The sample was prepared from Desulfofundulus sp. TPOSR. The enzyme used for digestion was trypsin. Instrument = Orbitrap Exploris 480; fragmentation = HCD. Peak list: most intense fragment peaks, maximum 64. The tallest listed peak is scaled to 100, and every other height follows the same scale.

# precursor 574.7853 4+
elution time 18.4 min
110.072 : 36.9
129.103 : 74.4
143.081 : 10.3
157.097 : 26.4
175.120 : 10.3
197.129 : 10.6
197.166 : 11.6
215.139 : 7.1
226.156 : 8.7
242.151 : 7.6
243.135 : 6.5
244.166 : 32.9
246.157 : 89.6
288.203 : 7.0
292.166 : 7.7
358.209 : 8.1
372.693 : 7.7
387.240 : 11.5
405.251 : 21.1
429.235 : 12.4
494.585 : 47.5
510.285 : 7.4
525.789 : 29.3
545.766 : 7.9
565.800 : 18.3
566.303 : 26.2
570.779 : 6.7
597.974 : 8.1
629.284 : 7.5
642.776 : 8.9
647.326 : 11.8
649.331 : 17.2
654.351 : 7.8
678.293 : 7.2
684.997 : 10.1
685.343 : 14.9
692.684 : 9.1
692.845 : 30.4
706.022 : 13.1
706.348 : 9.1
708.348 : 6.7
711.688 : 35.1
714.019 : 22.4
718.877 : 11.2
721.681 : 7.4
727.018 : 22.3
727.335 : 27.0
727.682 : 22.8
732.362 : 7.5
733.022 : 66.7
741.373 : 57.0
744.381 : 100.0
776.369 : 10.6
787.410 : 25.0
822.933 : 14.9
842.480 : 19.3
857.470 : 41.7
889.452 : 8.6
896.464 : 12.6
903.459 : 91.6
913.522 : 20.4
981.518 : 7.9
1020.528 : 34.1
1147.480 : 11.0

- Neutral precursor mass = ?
  Neutral mass: 2295.112 Da; formula: (m/z − 1.00728) × 4.

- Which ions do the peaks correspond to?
  110.072,immonium H
129.103,a2
157.097,b2
226.156,y2-H2O
242.151,int(GAL)
244.166,y2
358.209,y3
525.789,y10^2+
597.974,y17^3+
654.351,y13^2+
684.997,b20^3+
714.019,y20^3+
718.877,y14^2+
733.022,y21^3+
787.410,y15^2+
822.933,y16^2+
842.480,y8
896.464,y17^2+
913.522,y9

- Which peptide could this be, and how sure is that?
  VGSNM(+15.99)FAHESGIHADGALKNPK, probability 99%

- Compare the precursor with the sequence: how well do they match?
  Expected m/z 574.7839; deviation +2.4 ppm.

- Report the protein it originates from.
  Homocitrate synthase (nifV, A0A6N7IQ17, Desulfofundulus thermobenzoicus), residues 285 to 306 (other genes whose proteins hold it: 1).

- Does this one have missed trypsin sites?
  It contains 1, located after K19.